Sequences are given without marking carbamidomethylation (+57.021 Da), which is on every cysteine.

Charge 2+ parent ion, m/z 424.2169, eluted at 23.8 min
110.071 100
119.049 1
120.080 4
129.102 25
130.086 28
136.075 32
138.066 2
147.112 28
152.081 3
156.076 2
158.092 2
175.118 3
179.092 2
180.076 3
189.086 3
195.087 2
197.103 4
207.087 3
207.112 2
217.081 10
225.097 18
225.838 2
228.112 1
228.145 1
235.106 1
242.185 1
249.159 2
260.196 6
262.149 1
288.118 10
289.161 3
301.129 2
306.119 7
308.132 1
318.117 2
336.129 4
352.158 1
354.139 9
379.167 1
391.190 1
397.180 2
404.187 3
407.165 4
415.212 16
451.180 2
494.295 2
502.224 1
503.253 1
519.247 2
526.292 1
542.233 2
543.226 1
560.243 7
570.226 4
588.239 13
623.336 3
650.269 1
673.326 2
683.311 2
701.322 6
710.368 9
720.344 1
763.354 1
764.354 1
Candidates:
#1 HSEAYLK, probability 0.98
Modified residues: none
Mass error: -5.1 ppm
Intensity explained: 84%
Bond coverage: 5 of 6
Organism: Homo sapiens
Residues whose order the peaks leave open: A4-Y5
Explained peaks:
y1 147.112
y2 260.196
y4 494.295
y5 623.336
y6 710.368
b2 225.097
b3 354.139
b5 588.239
b6 701.322
y1-H2O 129.102
y1-NH3 130.086
y2-H2O 242.185
b2-H2O 207.087
b3-H2O 336.129
b4-H2O 407.165
b5-H2O 570.226
b6-H2O 683.311
a2 197.103
a5 560.243
a6 673.326
parent-H2O++ 415.212
internal SE-CO 189.086
internal AY-CO 207.112
internal SE 217.081
internal AY 235.106
internal SEA 288.118
internal SEAY 451.180
imm H 110.071
imm Y 136.075

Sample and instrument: Biological source: Homo sapiens. The sample: strain: Expi293F; material: purified recombinant PBAF complex bound to acetylated nucleosome; treatment: DSS cross-linking with ADP-BeF3. Digestion: trypsin. Instrument = Q Exactive; fragmentation = HCD.